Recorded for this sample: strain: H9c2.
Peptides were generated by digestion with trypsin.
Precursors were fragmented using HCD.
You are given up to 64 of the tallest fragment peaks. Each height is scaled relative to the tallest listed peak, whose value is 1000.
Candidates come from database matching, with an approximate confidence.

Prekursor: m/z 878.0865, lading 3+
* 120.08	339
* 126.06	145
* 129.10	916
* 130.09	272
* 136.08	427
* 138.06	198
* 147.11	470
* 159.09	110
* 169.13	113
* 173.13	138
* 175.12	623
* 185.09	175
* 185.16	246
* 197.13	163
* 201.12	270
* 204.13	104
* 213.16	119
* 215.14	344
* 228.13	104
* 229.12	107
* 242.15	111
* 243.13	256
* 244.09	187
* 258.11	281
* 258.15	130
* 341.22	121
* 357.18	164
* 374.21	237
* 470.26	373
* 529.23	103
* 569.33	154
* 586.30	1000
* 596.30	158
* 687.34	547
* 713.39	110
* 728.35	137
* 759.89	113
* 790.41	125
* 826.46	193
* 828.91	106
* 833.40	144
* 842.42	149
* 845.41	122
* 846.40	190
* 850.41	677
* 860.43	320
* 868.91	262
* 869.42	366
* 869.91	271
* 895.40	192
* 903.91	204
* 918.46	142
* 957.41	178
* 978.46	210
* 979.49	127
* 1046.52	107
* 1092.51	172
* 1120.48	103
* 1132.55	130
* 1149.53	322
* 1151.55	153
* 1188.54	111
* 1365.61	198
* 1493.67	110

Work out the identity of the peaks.
136.08 immonium Y, 175.12 y(1), 185.09 internal PS, 185.16 a(2), 201.12 internal EV-CO, 213.16 b(2), 229.12 internal EV, 242.15 internal IQ, 258.11 internal QE, 258.15 internal SGL, 341.22 b(3), 357.18 internal QEV, 374.21 y(3), 470.26 b(4), 569.33 b(5), 586.30 y(5), 687.34 y(6), 713.39 b(7), 826.46 b(8), 850.41 y(7), 895.40 y(17)-NH3 2+, 903.91 y(17) 2+, 978.46 y(8), 1092.51 y(9), 1149.53 y(10), 1365.61 y(12), 1493.67 y(14)

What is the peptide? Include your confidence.
VIQEVSGLPSEGASEGNQYTPDAQR - 99%

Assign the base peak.
That peak, m/z 586.30, is y(5): the last 5 residues (PDAQR), charge 1+.

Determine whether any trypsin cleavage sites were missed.
The peptide contains none.